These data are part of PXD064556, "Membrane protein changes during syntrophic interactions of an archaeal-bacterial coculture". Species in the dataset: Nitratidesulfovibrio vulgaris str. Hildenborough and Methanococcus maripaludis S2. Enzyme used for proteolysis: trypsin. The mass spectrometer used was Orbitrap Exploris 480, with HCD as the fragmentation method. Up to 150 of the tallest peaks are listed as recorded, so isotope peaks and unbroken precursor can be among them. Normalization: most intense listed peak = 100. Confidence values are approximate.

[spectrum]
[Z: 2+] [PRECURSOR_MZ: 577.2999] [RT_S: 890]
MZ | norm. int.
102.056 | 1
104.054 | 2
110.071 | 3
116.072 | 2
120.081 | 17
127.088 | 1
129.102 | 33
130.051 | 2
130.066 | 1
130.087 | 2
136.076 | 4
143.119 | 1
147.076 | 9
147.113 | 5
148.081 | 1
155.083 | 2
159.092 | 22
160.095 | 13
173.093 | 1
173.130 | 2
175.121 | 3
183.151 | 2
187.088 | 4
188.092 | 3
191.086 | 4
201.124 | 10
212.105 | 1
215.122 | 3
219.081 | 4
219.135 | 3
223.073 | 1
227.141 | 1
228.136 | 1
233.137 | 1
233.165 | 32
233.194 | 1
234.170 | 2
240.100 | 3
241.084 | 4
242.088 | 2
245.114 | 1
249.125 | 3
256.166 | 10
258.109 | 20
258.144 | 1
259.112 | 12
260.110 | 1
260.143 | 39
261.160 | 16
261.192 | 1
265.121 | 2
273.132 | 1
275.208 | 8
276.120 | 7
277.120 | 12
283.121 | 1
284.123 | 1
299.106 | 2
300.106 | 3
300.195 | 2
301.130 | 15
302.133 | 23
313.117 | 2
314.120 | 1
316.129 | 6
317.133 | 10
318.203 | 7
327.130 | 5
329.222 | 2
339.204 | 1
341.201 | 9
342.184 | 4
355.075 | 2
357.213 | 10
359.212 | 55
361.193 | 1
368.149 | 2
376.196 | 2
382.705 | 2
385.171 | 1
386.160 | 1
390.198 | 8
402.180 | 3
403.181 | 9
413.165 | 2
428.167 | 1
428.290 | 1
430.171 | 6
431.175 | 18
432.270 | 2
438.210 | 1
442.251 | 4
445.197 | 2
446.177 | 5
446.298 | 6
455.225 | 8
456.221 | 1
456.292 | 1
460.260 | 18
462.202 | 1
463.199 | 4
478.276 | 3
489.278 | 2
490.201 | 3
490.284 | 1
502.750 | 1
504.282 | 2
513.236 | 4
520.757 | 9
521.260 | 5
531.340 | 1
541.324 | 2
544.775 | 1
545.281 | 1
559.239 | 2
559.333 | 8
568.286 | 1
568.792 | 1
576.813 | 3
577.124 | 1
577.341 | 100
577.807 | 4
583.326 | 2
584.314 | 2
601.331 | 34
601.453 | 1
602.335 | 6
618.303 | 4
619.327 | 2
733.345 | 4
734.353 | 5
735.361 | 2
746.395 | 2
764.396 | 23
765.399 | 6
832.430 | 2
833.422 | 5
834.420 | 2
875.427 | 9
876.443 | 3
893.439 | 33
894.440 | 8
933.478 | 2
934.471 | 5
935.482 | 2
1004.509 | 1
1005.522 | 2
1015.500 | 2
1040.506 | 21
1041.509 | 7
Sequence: IFEYPNDKK (prob. 0.99)
Modifications: none
Mass error: +3.2 ppm
Bond coverage: 7 of 8
Species: Methanococcus maripaludis
Precursor neutral mass: 1152.585 Da
Peak identities:
y5: 601.331
y1-18: 129.102
y7: 893.439
a2: 233.165
y6: 764.396
y8: 1040.506
immonium F: 120.081
b2: 261.160
y7-18: 875.427
y8^2+: 520.757
y7 isotope: 894.440
int PNDK: 455.225
y2: 275.208
y8 isotope: 1041.509
y6 isotope: 765.399
y5 isotope: 602.335
int PND: 327.130
y8^2+ isotope: 521.260
y1: 147.113
immonium Y: 136.076
y6^2+: 382.705
a2 isotope: 234.170
y4: 504.282
y5-18: 583.326
y1-17: 130.087
immonium E: 102.056